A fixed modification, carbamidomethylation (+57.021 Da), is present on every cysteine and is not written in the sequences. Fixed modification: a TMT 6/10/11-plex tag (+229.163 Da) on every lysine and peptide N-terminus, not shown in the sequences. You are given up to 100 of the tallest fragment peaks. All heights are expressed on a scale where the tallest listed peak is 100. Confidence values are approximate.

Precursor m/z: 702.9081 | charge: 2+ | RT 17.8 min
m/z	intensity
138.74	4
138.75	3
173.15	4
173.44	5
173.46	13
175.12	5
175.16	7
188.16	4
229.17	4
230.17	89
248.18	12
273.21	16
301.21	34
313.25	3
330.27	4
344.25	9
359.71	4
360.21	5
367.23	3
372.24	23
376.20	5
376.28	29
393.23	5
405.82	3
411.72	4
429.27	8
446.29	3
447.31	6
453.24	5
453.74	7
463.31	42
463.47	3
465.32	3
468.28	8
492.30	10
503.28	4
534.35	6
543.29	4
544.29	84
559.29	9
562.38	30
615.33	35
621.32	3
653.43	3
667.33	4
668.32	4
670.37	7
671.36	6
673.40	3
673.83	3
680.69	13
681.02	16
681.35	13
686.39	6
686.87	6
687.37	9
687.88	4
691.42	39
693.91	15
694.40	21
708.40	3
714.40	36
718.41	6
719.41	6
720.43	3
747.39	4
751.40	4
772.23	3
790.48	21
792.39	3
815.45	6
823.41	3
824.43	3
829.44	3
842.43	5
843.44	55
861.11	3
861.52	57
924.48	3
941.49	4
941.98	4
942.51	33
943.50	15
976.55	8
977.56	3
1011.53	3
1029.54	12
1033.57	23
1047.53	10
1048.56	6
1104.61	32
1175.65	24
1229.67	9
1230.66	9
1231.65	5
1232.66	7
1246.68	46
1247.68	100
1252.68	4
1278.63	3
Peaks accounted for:
376.28  y1 +K
463.31  y2 +S
562.38  y3 +V
691.42  y4 +E
790.48  y5 +V
861.52  y6 +A
976.55  y7 +D
1033.57  y8 +G
1104.61  y9 +A
301.21  b1 +A
372.24  b2 +A
429.27  b3 +G
544.29  b4 +D
615.33  b5 +A
714.40  b6 +V
843.44  b7 +E
942.51  b8 +V
1029.54  b9 +S
1011.53  b9-H2O
273.21  a1
344.25  a2
815.45  a7
693.91  precursor-H2O++
694.40  precursor-NH3++
230.17  tag ion
Peptide: AAGDAVEVSK
ID confidence: high, 99%
Chemical formula: C55[13C]8H107N13[15N]2O20 | Monoisotopic mass: 1403.8026 Da | Mass error: -0.7 ppm | Matched intensity: 57% | Bonds covered: 9 of 9 | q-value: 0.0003 | Taxon: Arabidopsis thaliana | Observed mass: 1403.802 Da | Order not shown by the fragments: none

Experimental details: Source species: Arabidopsis thaliana. Sample conditions: material: seedling. Proteins were subjected to digestion with trypsin. Acquired on Q Exactive with HCD.